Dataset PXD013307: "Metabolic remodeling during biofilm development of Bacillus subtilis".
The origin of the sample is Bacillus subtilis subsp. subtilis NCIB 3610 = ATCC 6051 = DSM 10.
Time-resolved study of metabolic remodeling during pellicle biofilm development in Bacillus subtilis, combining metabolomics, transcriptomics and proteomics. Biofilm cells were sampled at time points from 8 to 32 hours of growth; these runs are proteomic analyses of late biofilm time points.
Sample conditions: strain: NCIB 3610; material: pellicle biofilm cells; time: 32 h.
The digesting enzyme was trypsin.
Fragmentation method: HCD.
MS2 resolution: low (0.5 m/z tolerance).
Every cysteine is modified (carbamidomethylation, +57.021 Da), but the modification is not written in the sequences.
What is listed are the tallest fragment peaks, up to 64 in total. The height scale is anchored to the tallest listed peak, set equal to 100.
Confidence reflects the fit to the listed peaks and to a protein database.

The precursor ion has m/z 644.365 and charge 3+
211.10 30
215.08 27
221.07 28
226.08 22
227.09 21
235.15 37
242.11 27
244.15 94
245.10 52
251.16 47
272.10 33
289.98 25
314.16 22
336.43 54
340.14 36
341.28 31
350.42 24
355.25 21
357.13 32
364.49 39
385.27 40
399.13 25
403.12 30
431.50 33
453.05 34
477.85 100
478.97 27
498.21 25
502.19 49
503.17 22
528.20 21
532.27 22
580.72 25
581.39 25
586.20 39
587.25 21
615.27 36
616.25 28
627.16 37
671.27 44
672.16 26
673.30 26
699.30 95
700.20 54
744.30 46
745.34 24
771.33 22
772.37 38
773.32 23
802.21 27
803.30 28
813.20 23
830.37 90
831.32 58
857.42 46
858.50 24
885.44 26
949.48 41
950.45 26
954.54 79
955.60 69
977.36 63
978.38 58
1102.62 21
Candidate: TVRDNIMFPLEIAGVKK [confident]
Monoisotopic mass: 1930.0710 Da; Intensity explained: 40%; Protein: Methionine import ATP-binding protein MetN (metN, O32169); Position in protein: 98-114; Neutral mass: 1930.073 Da
Annotation:
* 477.85 = y9^2+
* 699.30 = b6
* 830.37 = b7
* 954.54 = y9
* 977.36 = b8
* 831.32 = b7 isotope
* 700.20 = b6 isotope
* 502.19 = y5
* 857.42 = y8
* 744.30 = y7
* 586.20 = b5
* 340.14 = b3-NH3
* 615.27 = y6
* 357.13 = b3
* 673.30 = y12^2+
* 350.42 = b6^2+
* 745.34 = y7 isotope
* 858.50 = y8 isotope
* 813.20 = b7-NH3
* 503.17 = y5 isotope